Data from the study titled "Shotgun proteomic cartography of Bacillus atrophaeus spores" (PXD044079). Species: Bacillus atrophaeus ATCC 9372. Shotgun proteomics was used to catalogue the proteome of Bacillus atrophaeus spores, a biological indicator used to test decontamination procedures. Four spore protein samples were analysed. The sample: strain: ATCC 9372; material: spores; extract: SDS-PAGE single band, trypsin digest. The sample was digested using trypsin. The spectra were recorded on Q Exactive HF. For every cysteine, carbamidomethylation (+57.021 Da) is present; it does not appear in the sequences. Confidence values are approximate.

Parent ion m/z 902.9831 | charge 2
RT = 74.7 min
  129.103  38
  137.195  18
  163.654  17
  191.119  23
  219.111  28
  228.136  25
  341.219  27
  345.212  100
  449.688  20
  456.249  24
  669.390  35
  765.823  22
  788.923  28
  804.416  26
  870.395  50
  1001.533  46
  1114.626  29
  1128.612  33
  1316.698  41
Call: AFTENKLFANPVQPTK
Confidence: 90%
Runners-up: none close
Modifications: none; Chemical formula: C83H129N21O24; Bonds covered: 5 of 15; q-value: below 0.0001; From protein: Histidine--tRNA ligase (hisS, A0ABM5LZI4); Location: 89-104
Assigned peaks: 129.103: y1-H2O+, 191.119: a2+, 219.111: b2+, 345.212: y3+, 456.249: y4-NH3+, 669.390: y6+, 804.416: b7+, 1001.533: y9+, 1114.626: y10+